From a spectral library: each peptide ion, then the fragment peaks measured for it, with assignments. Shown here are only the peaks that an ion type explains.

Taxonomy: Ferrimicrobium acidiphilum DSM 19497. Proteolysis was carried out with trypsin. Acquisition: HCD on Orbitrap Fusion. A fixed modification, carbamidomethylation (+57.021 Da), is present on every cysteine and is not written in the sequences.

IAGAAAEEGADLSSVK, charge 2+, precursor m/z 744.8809
-----
1) 129.07 ... 24 int AG
2) 143.08 ... 25 int AA
3) 147.11 ... 37 y1
4) 157.13 ... 146 a2
5) 185.13 ... 178 b2
6) 200.10 ... 169 int AGA
7) 201.09 ... 27 int AE
8) 242.15 ... 310 b3
9) 246.18 ... 22 y2
10) 271.14 ... 334 int AGAA
11) 285.19 ... 183 a4
12) 313.19 ... 161 b4
13) 330.13 ... 21 int AEE
14) 333.21 ... 59 y3
15) 356.23 ... 158 a5
16) 384.22 ... 109 b5
17) 420.25 ... 131 y4
18) 427.27 ... 54 a6
19) 455.26 ... 67 b6
20) 533.33 ... 162 y5
21) 553.27 ... 17 y11++
22) 584.31 ... 42 b7
23) 588.79 ... 20 y12++
24) 643.82 ... 18 y14-H2O++
25) 648.36 ... 117 y6
26) 688.34 ... 39 y15++
27) 713.35 ... 28 b8
28) 719.39 ... 89 y7
29) 735.88 ... 45 precursor-H2O++
30) 776.42 ... 593 y8
31) 887.45 ... 77 y9-H2O
32) 905.46 ... 607 y9
33) 956.43 ... 40 b11
34) 1016.49 ... 121 y10-H2O
35) 1034.50 ... 805 y10
36) 1069.51 ... 36 b12
37) 1087.53 ... 50 y11-H2O
38) 1105.54 ... 999 y11
39) 1158.55 ... 41 y12-H2O
40) 1176.57 ... 786 y12
41) 1247.61 ... 112 y13
42) 1304.63 ... 408 y14
43) 1375.67 ... 103 y15
-----
Certainty: 99%

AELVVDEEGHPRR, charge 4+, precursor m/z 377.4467
-----
1) 167.09 ... 48 int GH-CO
2) 173.09 ... 293 a2
3) 175.12 ... 308 y1
4) 185.16 ... 202 int LV-CO
5) 195.09 ... 54 int GH
6) 201.09 ... 570 b2
7) 213.16 ... 73 int LV
8) 215.10 ... 54 int VD
9) 215.14 ... 68 int EL-CO
10) 243.13 ... 52 int EL
11) 254.16 ... 72 int PR
12) 311.68 ... 450 y5++
13) 314.17 ... 612 b3
14) 367.20 ... 105 y6-H2O++
15) 385.24 ... 110 a4
16) 411.25 ... 266 y3-NH3
17) 413.24 ... 230 b4
18) 428.27 ... 146 y3
19) 431.72 ... 377 y7-H2O++
20) 440.72 ... 705 y7++
21) 489.23 ... 96 y8-H2O++
22) 489.73 ... 109 y8-NH3++
23) 498.24 ... 999 y8++
24) 538.77 ... 100 y9-H2O++
25) 547.77 ... 616 y9++
26) 588.30 ... 42 y10-H2O++
27) 588.80 ... 47 y10-H2O++ iso1
28) 597.31 ... 266 y10++
29) 605.33 ... 66 y5-NH3
-----
Certainty: 99%